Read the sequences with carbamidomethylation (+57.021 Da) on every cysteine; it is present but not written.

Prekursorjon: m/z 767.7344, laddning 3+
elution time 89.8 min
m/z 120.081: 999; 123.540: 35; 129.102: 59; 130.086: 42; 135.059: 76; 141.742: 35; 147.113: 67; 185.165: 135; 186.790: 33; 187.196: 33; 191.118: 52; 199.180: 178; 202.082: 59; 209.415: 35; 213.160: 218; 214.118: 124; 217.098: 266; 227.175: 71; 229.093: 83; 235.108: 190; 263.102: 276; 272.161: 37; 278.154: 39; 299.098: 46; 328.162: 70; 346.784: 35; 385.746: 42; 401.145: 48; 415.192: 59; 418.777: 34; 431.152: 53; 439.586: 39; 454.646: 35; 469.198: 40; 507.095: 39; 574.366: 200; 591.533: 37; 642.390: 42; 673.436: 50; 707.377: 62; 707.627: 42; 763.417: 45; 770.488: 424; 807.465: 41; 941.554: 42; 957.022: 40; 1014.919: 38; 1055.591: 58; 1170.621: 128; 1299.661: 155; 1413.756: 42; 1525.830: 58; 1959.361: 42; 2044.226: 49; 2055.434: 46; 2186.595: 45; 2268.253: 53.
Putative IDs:
#1 FDSNNVVLIEDNGNPVGTRIK | very high
Chemical formula: C99H161N29O34; Calculated monoisotopic mass: 2300.1761 Da; Mass error: +2.3 ppm; Backbone bonds with an ion: 10 of 20; Protein: Large ribosomal subunit protein uL14m (Mrpl14, Q9D1I6); Protein positions: 100-120; Organism: Mus musculus; Measured neutral mass: 2300.181 Da
Assigned peaks: 120.081 immonium F, 129.102 y1-H2O, 130.086 y1-NH3, 147.113 y1, 185.165 internal VL-CO, 199.180 internal LI-CO, 202.082 internal SN, 213.160 internal VL, 214.118 internal NV, 227.175 internal LI, 229.093 internal NN, 235.108 a2, 263.102 b2, 328.162 internal NNV, 385.746 y7++, 415.192 internal SNNV, 431.152 internal DSNN, 574.366 y5, 673.436 y6, 763.417 y14++, 770.488 y7, 941.554 y9, 1055.591 y10, 1170.621 y11, 1299.661 y12, 1525.830 y14

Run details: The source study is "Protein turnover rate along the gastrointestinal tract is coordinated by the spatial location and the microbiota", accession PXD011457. The analysed material came from Mus musculus. Sample details: fraction: SAX fraction pH 11. Digestion: trypsin. Ion dissociation was performed by HCD.